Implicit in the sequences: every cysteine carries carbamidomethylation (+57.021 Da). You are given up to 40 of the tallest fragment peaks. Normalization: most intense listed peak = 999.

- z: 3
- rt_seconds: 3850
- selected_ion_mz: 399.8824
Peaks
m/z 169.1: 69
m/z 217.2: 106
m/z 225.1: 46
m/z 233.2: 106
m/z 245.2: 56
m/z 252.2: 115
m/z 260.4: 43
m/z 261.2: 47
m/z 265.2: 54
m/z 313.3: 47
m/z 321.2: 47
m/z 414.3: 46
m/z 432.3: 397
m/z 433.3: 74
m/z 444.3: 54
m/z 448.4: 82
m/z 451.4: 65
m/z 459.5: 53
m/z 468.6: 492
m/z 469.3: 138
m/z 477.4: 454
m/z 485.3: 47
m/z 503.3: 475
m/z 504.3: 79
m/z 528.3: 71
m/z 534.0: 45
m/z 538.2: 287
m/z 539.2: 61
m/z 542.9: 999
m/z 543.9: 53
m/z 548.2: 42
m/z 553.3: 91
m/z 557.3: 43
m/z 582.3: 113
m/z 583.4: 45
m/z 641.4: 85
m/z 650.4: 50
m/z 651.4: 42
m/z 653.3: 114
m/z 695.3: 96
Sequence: LSHLPFAEQR, firm, 98%
Chemical formula: C54H84N16O15; Theoretical neutral mass: 1196.6302 Da; Bond coverage: 6 of 9; Protein's organism: Bdellovibrio bacteriovorus; Measured neutral mass: 1196.625 Da; Order not shown by the fragments: S2-L4, Q9-R10
Peak assignments: 252.2 [y4^2], 414.3 [y3-H2O], 432.3 [y3], 448.4 [b8^2], 451.4 [b4], 485.3 [y4-H2O], 503.3 [y4], 504.3 [y4 iso1], 542.9 [y9^2], 548.2 [b5], 650.4 [y5], 695.3 [b6]

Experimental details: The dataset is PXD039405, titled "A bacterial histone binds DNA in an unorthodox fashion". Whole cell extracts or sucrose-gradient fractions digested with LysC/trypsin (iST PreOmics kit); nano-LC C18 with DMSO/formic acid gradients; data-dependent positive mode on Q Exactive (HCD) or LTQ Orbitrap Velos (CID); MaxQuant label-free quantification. The sample: organism: Bdellovibrio bacteriovorus; material: cells; extract: sucrose gradient top fraction (soluble cytosolic proteins); method: LTQ Orbitrap Velos, CID, 120 min stepped gradient. Digestion of the proteins employed trypsin. Fragmentation: CID. The fragment scans are low resolution (about ±0.5 m/z).